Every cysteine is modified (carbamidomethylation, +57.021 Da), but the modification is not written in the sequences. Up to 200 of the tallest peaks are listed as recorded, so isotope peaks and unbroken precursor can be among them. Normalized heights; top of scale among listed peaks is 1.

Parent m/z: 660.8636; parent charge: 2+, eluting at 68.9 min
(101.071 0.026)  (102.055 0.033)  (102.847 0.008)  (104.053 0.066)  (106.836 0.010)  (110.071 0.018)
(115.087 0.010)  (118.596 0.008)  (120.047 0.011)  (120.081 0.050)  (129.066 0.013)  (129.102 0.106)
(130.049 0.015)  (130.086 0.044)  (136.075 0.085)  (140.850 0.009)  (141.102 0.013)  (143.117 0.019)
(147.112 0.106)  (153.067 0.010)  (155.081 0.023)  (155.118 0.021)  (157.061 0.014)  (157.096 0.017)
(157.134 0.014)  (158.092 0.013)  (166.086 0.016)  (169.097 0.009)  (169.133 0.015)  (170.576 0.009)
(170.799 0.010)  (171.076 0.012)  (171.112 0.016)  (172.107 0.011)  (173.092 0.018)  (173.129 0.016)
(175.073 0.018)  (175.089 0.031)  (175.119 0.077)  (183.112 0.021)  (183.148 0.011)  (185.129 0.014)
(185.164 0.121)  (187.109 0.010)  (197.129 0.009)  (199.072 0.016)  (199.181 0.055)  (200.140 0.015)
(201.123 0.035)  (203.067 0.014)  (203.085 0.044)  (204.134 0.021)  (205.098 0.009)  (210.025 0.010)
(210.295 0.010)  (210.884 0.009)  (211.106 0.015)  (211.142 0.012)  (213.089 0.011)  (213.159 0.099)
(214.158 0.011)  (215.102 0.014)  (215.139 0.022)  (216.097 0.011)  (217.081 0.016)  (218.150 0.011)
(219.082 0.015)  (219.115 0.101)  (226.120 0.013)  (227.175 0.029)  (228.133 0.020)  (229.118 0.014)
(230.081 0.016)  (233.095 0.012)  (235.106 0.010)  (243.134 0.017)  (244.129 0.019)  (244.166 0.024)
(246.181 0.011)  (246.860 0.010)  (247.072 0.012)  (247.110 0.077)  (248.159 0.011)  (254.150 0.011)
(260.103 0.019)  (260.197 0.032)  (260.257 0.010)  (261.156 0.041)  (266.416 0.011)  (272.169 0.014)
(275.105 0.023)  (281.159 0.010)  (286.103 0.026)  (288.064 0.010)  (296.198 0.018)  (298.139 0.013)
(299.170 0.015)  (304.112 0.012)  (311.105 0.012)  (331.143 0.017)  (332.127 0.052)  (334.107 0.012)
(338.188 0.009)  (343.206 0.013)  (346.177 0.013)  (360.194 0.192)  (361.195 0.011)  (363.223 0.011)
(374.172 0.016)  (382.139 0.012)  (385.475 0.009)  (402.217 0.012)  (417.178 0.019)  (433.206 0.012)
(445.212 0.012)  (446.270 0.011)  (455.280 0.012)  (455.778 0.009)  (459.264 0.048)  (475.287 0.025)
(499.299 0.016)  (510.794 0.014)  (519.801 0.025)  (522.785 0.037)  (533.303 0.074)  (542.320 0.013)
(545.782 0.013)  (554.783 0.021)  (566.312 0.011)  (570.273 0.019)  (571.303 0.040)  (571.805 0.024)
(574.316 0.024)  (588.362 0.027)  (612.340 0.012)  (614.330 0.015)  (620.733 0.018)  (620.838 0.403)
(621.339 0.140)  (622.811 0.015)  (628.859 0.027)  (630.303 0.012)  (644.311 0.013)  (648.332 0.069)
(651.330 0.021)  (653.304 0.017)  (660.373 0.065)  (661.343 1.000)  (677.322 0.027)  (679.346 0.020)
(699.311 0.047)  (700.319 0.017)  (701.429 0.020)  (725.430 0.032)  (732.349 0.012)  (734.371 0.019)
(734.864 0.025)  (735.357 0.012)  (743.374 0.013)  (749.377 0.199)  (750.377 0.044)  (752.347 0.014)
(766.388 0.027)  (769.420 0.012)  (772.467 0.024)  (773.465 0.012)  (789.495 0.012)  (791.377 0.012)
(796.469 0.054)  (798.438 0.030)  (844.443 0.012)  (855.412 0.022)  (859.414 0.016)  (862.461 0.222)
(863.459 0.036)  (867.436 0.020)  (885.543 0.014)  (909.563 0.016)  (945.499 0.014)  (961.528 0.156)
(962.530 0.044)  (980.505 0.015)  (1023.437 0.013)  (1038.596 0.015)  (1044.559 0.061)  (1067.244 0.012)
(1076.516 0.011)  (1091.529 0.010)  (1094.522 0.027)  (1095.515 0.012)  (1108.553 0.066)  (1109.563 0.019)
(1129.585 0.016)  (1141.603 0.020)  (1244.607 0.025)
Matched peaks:
862.461	y8
749.377	y7
360.194	b3
961.528	y9
185.164	a2
213.159	b2
175.119	y1
533.303	y5
648.332	y6
104.053	imm M
1044.559	y10-64
459.264	b4
750.377	y7 iso1
962.530	y9 iso1
522.785	y10-64^2
863.459	y8 iso1
628.859	precursor-64^2
286.103	internal TDS-18
554.783	y10^2
296.198	b3-64
158.092	y1-17
346.177	internal VM(+15.99)V
545.782	y10-18^2
844.443	y8-18
732.349	y7-17
304.112	internal TDS
361.195	b3 iso1
446.270	y4
1091.529	y10-17
Best hit: LVM(+15.99)VLTDSASIR, probability 99%
Modified residues: oxidation on M3
Chemical formula: C56H101N15O19S
Bond coverage: 8 of 11
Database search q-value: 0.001
Taxon: Marchantia polymorpha
Neutral mass: 1319.713 Da
Residues whose order the peaks leave open: L1-V2, A9-I11

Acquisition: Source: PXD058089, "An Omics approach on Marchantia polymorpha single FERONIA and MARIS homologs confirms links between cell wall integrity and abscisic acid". The sample is from Marchantia polymorpha. The sample: run type: fraction series; material: thallus with rhizoids; pooled conditions: Tak-1, Tak-2, Mpfer-1, Mpmri-1; extract: strong cation exchange fractionation; fraction: SCX fraction 5. The sample was digested using trypsin. Fragment spectra were generated by HCD and measured on Q Exactive Plus.